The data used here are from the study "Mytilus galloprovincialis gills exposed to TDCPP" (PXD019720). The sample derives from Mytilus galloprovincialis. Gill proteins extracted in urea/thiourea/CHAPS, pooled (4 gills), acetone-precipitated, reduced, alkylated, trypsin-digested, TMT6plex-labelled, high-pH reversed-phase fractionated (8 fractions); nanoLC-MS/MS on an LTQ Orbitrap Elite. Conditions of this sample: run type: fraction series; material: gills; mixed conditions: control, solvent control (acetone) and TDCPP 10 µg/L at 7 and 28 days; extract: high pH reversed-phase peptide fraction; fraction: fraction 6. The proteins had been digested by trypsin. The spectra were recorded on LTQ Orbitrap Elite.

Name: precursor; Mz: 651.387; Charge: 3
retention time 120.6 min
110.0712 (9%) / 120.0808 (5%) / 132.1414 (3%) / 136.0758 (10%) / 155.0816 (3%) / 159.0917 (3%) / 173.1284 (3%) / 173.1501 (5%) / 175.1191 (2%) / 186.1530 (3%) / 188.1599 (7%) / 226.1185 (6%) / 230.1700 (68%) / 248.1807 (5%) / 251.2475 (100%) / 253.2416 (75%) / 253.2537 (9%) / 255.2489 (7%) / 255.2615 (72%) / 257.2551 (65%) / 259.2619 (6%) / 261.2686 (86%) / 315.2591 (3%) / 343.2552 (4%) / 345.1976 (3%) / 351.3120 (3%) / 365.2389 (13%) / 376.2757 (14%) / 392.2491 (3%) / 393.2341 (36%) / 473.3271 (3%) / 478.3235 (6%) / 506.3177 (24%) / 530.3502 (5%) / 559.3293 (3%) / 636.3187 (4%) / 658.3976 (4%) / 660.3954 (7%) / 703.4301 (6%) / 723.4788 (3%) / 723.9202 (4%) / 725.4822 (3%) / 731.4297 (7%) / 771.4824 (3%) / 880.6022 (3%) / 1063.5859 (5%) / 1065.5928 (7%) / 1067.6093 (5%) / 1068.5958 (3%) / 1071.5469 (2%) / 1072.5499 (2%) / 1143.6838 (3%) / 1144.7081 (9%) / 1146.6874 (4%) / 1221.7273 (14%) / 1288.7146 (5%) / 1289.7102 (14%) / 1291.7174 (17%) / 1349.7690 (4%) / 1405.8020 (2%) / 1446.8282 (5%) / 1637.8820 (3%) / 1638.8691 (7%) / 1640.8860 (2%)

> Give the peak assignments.
230.1700 → whole tag
393.2341 → b1
506.3177 → b2
376.2757 → y1
1221.7273 → y6
365.2389 → a1
136.0758 → imm(Y)
731.4297 → b5
660.3954 → b4
478.3235 → a2
703.4301 → a5
120.0808 → imm(F)
1446.8282 → y9
723.9202 → y9++
880.6022 → y3
1072.5499 → b8

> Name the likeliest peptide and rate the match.
1) [+229.1629]-YLPGAPEDFK[+229.1629]K[+229.1629] | 0.99

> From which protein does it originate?
Hydrocephalus-inducing protein (MGAL_10B001985, A0A8B6ER63), residues 1512 to 1522.

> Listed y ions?
y1, y3, y6 and y9.

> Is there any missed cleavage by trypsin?
The peptide has 1, after K10.

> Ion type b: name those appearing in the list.
b1, b2, b4, b5 and b8.